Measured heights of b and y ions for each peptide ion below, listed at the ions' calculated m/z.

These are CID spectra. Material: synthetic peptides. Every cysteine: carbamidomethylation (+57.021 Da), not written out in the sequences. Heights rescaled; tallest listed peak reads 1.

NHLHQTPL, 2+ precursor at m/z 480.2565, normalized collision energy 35
m=229.155 i=1.00 y2+
m=731.358 i=0.89 b6+
m=458.261 i=0.21 y4+
m=414.709 i=0.19 b7++
m=630.311 i=0.17 b5+
m=330.202 i=0.15 y3+
m=423.235 i=0.10 y7++
m=502.252 i=0.10 b4+
m=708.404 i=0.09 y6+
m=252.109 i=0.08 b2+
m=366.183 i=0.08 b6++
m=365.193 i=0.05 b3+
m=595.320 i=0.05 y5+

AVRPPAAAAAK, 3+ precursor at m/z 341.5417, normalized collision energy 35
m=426.756 i=1.00 y9++
m=296.682 i=0.20 b6++
m=431.261 i=0.19 y5+
m=332.200 i=0.14 b7++
m=360.224 i=0.14 y4+
m=476.290 i=0.12 y10++
m=171.113 i=0.09 b2+
m=289.187 i=0.08 y3+
m=216.134 i=0.07 y5++
m=261.163 i=0.06 b5++
m=592.357 i=0.06 b6+
m=327.214 i=0.05 b3+
m=367.719 i=0.05 b8++
m=502.298 i=0.04 y6+
m=147.113 i=0.03 y1+
m=180.616 i=0.03 y4++
m=348.706 i=0.03 y8++
m=424.267 i=0.03 b4+
m=663.394 i=0.03 b7+
m=212.637 i=0.02 b4++
m=218.150 i=0.02 y2+
m=300.179 i=0.02 y7++
m=403.238 i=0.02 b9++
m=438.756 i=0.02 b10++

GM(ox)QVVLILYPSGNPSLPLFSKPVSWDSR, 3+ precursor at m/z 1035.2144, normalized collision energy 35
m=1117.566 i=1.00 y20++
m=1174.108 i=0.63 y21++
m=1230.650 i=0.36 y22++
m=1287.192 i=0.31 y23++
m=870.512 i=0.24 b8+
m=757.428 i=0.17 b7+
m=1336.726 i=0.17 y24++
m=1418.743 i=0.16 y12+
m=846.410 i=0.10 y7+
m=858.459 i=0.08 y15++
m=987.508 i=0.07 y18++
m=644.344 i=0.05 b6+
m=1386.260 i=0.05 y25++
m=1061.537 i=0.04 y9+
m=531.260 i=0.03 b5+
m=709.875 i=0.03 y12++
m=974.505 i=0.03 y8+
m=1208.606 i=0.03 y10+
m=1450.289 i=0.03 y26++
m=432.191 i=0.02 b4+
m=650.289 i=0.02 y5+
m=915.481 i=0.02 y16++
m=943.992 i=0.02 y17++
m=1274.681 i=0.02 b12+
m=1321.690 i=0.02 y11+
m=1388.724 i=0.02 b13+
m=1421.746 i=0.02 b26++
m=333.123 i=0.01 b3+
m=809.933 i=0.01 y14++
m=1130.628 i=0.01 b10+
m=1217.660 i=0.01 b11+
m=1227.677 i=0.01 b23++
m=1531.827 i=0.01 y13+
m=1715.911 i=0.01 y15+

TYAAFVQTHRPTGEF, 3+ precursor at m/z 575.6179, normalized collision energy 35
m=730.868 i=1.00 y13++
m=554.261 i=0.24 b5+
m=695.349 i=0.24 y12++
m=780.384 i=0.20 b14++
m=265.118 i=0.11 b2+
m=781.388 i=0.07 b7+
m=659.831 i=0.06 y11++
m=812.399 i=0.05 y14++
m=336.155 i=0.04 b3+
m=586.296 i=0.03 y10++
m=407.193 i=0.01 b4+
m=550.251 i=0.01 y5+